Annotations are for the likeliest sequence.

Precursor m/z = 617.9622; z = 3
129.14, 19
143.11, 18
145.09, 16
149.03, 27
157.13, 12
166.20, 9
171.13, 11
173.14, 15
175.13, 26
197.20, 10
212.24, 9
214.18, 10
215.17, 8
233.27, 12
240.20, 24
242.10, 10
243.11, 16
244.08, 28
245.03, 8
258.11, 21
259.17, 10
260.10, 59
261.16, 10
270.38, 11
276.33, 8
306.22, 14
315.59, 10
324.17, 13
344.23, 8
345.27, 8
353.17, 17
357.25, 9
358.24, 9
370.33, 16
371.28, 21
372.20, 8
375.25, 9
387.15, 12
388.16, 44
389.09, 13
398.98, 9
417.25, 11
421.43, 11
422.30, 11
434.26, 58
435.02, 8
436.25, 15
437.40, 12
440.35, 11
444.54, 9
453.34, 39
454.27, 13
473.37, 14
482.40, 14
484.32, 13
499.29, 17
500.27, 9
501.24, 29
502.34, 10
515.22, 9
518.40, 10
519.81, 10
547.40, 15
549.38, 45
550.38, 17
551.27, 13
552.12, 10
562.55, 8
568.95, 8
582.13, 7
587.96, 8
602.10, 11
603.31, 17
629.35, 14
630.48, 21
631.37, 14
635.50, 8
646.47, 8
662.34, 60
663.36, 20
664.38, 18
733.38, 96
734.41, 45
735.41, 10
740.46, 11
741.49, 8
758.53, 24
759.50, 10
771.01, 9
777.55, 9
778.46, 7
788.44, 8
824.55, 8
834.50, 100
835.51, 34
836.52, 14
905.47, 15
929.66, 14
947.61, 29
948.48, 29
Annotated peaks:
834.50 y7
733.38 y6
662.34 y5
260.10 b2
434.26 y3
734.41 y6 iso1
549.38 y4
388.16 b3
453.34 b7++
835.51 y7 iso1
947.61 y8
501.24 b4
175.13 y1
663.36 y5 iso1
550.38 y4 iso1
243.11 b2-NH3
905.47 b7
306.22 y2
389.09 b3 iso1
157.13 y1-H2O
417.25 y3-NH3
242.10 b2-H2O
502.34 b4 iso1
Leading candidate: MQQLEQM[+15.9949]LTALDQMR, probability 99%
Chemical formula: C75H130N22O26S3; Monoisotopic mass: 1850.8689 Da; Precursor mass error: -2.2 ppm; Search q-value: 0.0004; Protein match: Signal transducer and activator of transcription 3 (STAT3, P40763); Protein's organism: Homo sapiens

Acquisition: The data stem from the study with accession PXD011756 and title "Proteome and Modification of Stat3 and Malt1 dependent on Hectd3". The origin of the sample is Homo sapiens. The study asks whether the E3 ubiquitin ligase Hectd3 polyubiquitinates Stat3 and Malt1, which drive pathogenic Th17 cells in a mouse model of multiple sclerosis. HEK293T cells were co-transfected with HA-ubiquitin and Flag-Stat3 or Flag-Malt1A, with or without Xpress-Hectd3. Flag immunoprecipitates were analysed by LC-MS/MS to map ubiquitinated lysines. Experimental condition: strain: HEK293T; material: cells; treatment: Xpress-Hectd3 co-transfection; bait: Flag-Stat3 with HA-ubiquitin; extract: anti-Flag immunoprecipitation. The digesting enzyme was trypsin. Mass spectrometer LTQ FT, fragmentation HCD. Expect fragment mass errors of up to 0.5 m/z.